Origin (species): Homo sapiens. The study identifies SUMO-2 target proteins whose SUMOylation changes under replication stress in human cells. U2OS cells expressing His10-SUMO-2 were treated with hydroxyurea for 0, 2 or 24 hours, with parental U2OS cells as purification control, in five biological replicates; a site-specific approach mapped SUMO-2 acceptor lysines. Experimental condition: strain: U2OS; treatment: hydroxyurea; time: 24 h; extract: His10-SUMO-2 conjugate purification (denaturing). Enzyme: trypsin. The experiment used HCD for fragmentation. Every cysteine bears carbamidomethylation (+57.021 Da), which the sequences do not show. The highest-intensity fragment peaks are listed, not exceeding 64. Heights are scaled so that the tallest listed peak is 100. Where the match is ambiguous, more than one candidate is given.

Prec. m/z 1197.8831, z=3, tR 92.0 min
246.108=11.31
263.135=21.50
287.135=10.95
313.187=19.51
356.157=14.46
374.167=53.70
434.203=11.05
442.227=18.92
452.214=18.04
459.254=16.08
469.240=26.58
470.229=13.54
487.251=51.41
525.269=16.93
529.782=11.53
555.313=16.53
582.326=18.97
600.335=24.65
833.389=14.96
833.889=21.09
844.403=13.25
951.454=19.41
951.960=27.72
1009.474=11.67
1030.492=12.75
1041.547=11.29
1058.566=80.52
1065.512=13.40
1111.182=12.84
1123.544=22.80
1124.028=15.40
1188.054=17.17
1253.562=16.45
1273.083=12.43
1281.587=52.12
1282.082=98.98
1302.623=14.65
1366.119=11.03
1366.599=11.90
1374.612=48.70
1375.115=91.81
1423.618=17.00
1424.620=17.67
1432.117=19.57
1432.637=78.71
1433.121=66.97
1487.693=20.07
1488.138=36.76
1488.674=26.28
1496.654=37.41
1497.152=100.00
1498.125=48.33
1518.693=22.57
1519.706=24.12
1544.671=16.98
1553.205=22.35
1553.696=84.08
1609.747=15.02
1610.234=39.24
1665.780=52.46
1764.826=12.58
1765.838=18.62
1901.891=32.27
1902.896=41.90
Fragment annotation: 246.108 (b3); 263.135 (y4++); 287.135 (int. SAQ); 313.187 (int. AQL); 356.157 (b4-H2O); 374.167 (b4); 459.254 (a5); 469.240 (b5-H2O); 470.229 (b5-NH3); 487.251 (b5); 525.269 (y4); 529.782 (y8++); 582.326 (b6-H2O); 600.335 (b6); 833.389 (y13++); 833.889 (y13++ 13C); 844.403 (b8); 951.454 (y15++); 951.960 (y15++ 13C); 1030.492 (b9); 1041.547 (y8-NH3); 1058.566 (y8); 1065.512 (y17++); 1273.083 (y21-NH3++); 1281.587 (y21++); 1282.082 (y21++ 13C); 1302.623 (y10); 1366.119 (y22-NH3++); 1374.612 (y22++); 1375.115 (y22++ 13C); 1423.618 (y23-NH3++); 1432.117 (y23++); 1488.138 (y24-NH3++); 1496.654 (y24++); 1497.152 (y24++ 13C); 1518.693 (y12); 1519.706 (y12 13C); 1544.671 (y25-NH3++); 1553.205 (y25++); 1609.747 (y26++); 1665.780 (y13); 1764.826 (y14); 1765.838 (y14 13C); 1901.891 (y15); 1902.896 (y15 13C)
Possible identities: {"SSAQLLEDWGMEDIDHVFSEEDYRTLTNYK": "99%"}
Chemical formula: C157H231N39O56S
Bonds covered: 15 of 29
Protein: Chromodomain-helicase-DNA-binding protein 4 (CHD4, Q14839)
Taxon: Homo sapiens
Measured neutral mass: 3590.627 Da
Residues whose order the peaks leave open: S1-A3, G10-D13, I14-D15, S19-E20, E21-D22, Y23-L26, T27-K30